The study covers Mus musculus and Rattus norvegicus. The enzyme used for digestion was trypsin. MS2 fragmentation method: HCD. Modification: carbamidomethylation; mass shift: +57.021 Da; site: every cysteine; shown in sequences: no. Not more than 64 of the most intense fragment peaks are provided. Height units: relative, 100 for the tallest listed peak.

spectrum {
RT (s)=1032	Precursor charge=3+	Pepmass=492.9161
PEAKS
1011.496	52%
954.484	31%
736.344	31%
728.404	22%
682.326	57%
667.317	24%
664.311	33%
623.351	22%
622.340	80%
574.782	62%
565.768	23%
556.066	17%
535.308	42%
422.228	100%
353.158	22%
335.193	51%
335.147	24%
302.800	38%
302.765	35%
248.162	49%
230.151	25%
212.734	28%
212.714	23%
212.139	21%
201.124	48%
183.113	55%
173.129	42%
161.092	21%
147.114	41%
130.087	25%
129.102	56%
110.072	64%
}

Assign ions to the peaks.
y4: 422.228
y6: 622.340
Imm-H: 110.072
y12++: 574.782
y14++: 682.326
y1-H2O: 129.102
b2-H2O: 183.113
y11: 1011.496
y3: 335.193
y2: 248.162
b2: 201.124
y5: 535.308
a2: 173.129
y1: 147.114
y10: 954.484
b8-H2O: 736.344
y2-H2O: 230.151
y1-NH3: 130.087
internal SQH-H2O: 335.147
b7: 667.317
y12-H2O++: 565.768
internal SQH: 353.158

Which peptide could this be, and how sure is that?
ISQHGGSSTSLSSTK [almost certain, 99%]